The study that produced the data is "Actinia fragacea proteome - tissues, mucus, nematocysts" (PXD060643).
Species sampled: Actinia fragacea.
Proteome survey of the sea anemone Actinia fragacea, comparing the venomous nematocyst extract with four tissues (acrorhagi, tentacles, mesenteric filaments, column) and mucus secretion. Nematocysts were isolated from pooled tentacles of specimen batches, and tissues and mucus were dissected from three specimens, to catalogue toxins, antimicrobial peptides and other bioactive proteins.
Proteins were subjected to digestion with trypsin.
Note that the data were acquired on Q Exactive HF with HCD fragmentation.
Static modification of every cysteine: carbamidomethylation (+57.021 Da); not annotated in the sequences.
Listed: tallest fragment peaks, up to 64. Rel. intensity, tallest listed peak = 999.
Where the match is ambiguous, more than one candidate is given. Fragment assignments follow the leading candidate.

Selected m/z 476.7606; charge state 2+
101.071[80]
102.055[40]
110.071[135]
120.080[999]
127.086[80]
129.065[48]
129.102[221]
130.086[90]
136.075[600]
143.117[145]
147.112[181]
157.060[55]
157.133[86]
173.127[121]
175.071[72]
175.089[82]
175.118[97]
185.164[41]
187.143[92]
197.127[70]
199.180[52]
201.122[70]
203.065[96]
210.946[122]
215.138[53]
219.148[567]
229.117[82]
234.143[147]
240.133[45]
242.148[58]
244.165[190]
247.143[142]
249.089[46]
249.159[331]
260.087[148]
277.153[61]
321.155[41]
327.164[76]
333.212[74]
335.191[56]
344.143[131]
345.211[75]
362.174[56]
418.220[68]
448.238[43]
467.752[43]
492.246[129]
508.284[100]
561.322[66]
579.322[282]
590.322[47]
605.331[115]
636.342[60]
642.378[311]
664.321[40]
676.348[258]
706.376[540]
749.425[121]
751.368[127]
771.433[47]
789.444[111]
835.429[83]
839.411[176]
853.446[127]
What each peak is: 147.112 -> y1, 244.165 -> y2, 345.211 -> y3, 492.246 -> y4, 605.331 -> y5, 706.376 -> y6, 853.446 -> y7, 247.143 -> b2, 129.102 -> y1-H2O, 130.086 -> y1-NH3, 642.378 -> y6-CH4SO, 789.444 -> y7-CH4SO, 835.429 -> y7-H2O, 418.220 -> y7-H2O++, 219.148 -> a2, 467.752 -> precursor-H2O++, 362.174 -> internal TIM(+15.99), 120.080 -> imm F
Best match: VFTIM(+15.99)TPK
Probability: 0.99
Next best: -
Precursor mass error: -3.5 ppm
Matched intensity: 45%
Cleavages seen: 7 of 7
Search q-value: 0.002
From protein: Uncharacterized protein LOC116295620 isoform X1 (LOC116295620, A0A6P8I381)
Residues: 99-106
Observed mass: 951.507 Da